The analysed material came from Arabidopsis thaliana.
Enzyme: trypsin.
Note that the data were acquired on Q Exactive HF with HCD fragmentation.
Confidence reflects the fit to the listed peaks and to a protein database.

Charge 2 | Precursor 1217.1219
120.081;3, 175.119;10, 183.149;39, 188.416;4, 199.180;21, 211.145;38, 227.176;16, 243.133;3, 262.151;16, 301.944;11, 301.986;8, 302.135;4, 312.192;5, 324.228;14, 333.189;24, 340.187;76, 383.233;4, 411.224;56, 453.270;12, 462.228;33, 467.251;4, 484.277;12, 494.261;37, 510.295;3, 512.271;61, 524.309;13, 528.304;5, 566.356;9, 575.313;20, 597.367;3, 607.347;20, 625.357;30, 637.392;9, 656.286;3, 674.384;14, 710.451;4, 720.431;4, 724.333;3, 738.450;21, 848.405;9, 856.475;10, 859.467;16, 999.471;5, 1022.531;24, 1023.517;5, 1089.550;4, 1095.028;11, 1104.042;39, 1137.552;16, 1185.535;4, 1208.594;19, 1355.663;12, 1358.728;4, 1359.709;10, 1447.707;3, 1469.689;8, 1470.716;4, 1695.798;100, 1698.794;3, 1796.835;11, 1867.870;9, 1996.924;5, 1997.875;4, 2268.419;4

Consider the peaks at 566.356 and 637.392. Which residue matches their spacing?
The difference is 71.036, which corresponds to alanine (A), residue mass 71.037.

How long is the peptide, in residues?
It contains 22 residues.

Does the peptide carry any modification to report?
No.

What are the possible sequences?
LIPIEATPENFADYGQVIEASR
Estimated confidence: firm
Runners-up: nothing close

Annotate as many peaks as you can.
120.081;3 Imm-F, 175.119;10 y1, 183.149;39 IP-CO internal, 188.416;4 n/a, 199.180;21 a2, 211.145;38 IP internal, 227.176;16 b2, 243.133;3 IE internal, 262.151;16 y2, 301.944;11 n/a, 301.986;8 n/a, 302.135;4 EAT internal, 312.192;5 n/a, 324.228;14 b3, 333.189;24 y3, 340.187;76 PIE internal, 383.233;4 n/a, 411.224;56 PIEA internal, 453.270;12 IPIE internal, 462.228;33 y4, 467.251;4 n/a, 484.277;12 n/a, 494.261;37 n/a, 510.295;3 n/a, 512.271;61 PIEAT internal, 524.309;13 n/a, 528.304;5 n/a, 566.356;9 b5, 575.313;20 y5, 597.367;3 n/a, 607.347;20 n/a, 625.357;30 n/a, 637.392;9 b6, 656.286;3 n/a, 674.384;14 y6, 710.451;4 n/a, 720.431;4 b7-H2O, 724.333;3 n/a, 738.450;21 n/a, 848.405;9 y15++, 856.475;10 n/a, 859.467;16 y8, 999.471;5 n/a, 1022.531;24 y9, 1023.517;5 n/a, 1089.550;4 n/a, 1095.028;11 y20-H2O++, 1104.042;39 y20++, 1137.552;16 y10, 1185.535;4 n/a, 1208.594;19 y11, 1355.663;12 y12, 1358.728;4 n/a, 1359.709;10 n/a, 1447.707;3 n/a, 1469.689;8 y13, 1470.716;4 n/a, 1695.798;100 y15, 1698.794;3 n/a, 1796.835;11 y16, 1867.870;9 y17, 1996.924;5 y18, 1997.875;4 n/a, 2268.419;4 n/a

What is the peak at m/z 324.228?
m/z 324.228 is b3: the first 3 residues (LIP), charge 1+.

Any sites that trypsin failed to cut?
None present.

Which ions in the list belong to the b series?
b2, b3, b5 and b6.

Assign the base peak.
m/z 1695.798 = y15; the last 15 residues (PENFADYGQVIEASR), charge 1+.